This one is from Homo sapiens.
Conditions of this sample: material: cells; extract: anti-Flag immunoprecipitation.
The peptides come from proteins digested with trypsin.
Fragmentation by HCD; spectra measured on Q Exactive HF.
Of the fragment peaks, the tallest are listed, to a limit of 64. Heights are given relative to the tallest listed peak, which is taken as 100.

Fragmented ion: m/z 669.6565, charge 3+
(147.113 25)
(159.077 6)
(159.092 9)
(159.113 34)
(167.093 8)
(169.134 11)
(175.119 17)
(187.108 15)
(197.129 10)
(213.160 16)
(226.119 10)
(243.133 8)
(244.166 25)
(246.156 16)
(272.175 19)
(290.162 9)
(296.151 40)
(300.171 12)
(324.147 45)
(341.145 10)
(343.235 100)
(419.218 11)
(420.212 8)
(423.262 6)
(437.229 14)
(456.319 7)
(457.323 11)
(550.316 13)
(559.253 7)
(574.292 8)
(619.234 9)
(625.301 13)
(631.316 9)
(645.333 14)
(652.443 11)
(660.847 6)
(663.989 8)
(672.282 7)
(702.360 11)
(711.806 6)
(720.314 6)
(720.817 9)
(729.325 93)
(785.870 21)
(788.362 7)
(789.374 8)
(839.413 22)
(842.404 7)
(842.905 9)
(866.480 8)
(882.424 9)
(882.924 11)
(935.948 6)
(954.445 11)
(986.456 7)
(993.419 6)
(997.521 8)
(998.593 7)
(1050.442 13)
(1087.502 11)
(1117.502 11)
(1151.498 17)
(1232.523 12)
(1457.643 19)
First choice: HWILPQDYDH[+57.0215]AQAEAR - 75%; or HWILPQDYDHAQAE[+57.0215]AR - 10%
From protein: Reticulocalbin-1 (RCN1, Q15293)
Species: Homo sapiens
Peak labels under the best match: Imm-W 159.092, y1 175.119, internal PQ 226.119, y2 246.156, internal WI-CO 272.175, a2 296.151, internal WI 300.171, b2 324.147, internal PQD 341.145, b3-H2O 419.218, y7 2+ 420.212, b3 437.229, b4 550.316, y9 2+ 559.253, y5 574.292, internal PQDYD 619.234, y6 645.333, precursor-NH3 3+ 663.989, y11-NH3 2+ 672.282, y12-H2O 2+ 720.314, y12-NH3 2+ 720.817, y12 2+ 729.325, y13 2+ 785.870, y7 839.413, y14 2+ 842.404, y14 2+ isotope 842.905, y8 954.445, y9 1117.502, b9-NH3 1151.498, y10 1232.523, y12 1457.643